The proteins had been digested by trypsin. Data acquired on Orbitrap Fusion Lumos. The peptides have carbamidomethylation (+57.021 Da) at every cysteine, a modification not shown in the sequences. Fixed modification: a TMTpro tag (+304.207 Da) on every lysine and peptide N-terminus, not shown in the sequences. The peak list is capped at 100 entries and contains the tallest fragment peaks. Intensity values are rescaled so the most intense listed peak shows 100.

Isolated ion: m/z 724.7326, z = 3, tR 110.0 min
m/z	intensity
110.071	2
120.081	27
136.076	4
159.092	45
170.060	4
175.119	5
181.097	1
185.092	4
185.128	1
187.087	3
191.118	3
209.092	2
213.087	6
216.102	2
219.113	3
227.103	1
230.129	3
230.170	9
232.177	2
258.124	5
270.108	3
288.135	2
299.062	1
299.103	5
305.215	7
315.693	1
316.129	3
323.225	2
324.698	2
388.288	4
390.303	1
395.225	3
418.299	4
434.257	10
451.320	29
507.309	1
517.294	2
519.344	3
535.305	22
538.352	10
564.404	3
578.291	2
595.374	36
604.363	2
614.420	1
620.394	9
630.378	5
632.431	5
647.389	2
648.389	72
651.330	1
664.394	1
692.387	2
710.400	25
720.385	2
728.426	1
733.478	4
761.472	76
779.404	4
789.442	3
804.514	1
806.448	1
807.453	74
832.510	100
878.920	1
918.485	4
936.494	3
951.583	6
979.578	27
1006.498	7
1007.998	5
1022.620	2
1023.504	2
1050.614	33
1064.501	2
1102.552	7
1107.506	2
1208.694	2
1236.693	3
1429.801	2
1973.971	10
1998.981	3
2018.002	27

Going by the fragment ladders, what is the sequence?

Precursor m/z 724.7326 at 3+ works out to 2171.176 Da neutral mass.

Starting from water plus a proton (19.018), the y series reads from the C-terminus:
y1 451.320: +432.302 = K(+304.21)
y2 538.352: +87.032 = S
y3 595.374: +57.022 = G
y4 710.400: +115.026 = a mass that would fit D
y5 807.453: +97.053 = P
y6 936.494: +129.041 = E
Step from the final y ion to the whole peptide (MH+): 1235.69 = residues left unassigned

The b ladder begins at 1.007 (a proton) and is read from the N-terminus:
b1 434.257: +433.250 = E with the terminal +304.21
b2 535.305: +101.048 = T
b3 648.389: +113.084 = L/I
b4 761.472: +113.083 = L/I
b5 832.510: +71.038 = A
b6 979.578: +147.068 = F
b7 1050.614: +71.036 = A
b8 1236.693: +186.079 = W

Result: ETLLAFAWEP<gap 115.026>GSK, incomplete where a mass is shown. I and L are not distinguished.

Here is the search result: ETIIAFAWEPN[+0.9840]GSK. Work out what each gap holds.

The gap of 115.026 is N[+0.9840], calculated 115.027.
Calculated mass 2171.176 Da; observed 2171.176 Da.

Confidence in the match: 99%
Matched peaks:
  832.510 b5
  761.472 b4
  807.453 y5
  648.389 b3
  159.092 immonium W
  595.374 y3
  1050.614 b7
  451.320 y1
  979.578 b6
  120.081 immonium F
  710.400 y4
  535.305 b2
  434.257 b1
  538.352 y2
  620.394 a3
  305.215 intact tag
  951.583 a6
  213.087 internal-PN[+0.9840]
  258.124 internal-AW
  630.378 b3-H2O
  918.485 y6-H2O
  733.478 a4
  185.092 internal-PN[+0.9840]-CO
  191.118 internal-AF-CO
  219.113 internal-AF
  270.108 internal-PN[+0.9840]G
  936.494 y6
  1236.693 b8
  316.129 internal-WE
  789.442 y5-H2O
  395.225 y5-H2O²⁺
  230.129 internal-AW-CO
  517.294 b2-H2O
  209.092 internal-EP-H2O
  692.387 y4-H2O
  288.135 internal-WE-CO
  1022.620 a7
  1208.694 a8
  185.128 internal-IA
  804.514 a5
  227.103 internal-EP
  507.309 a2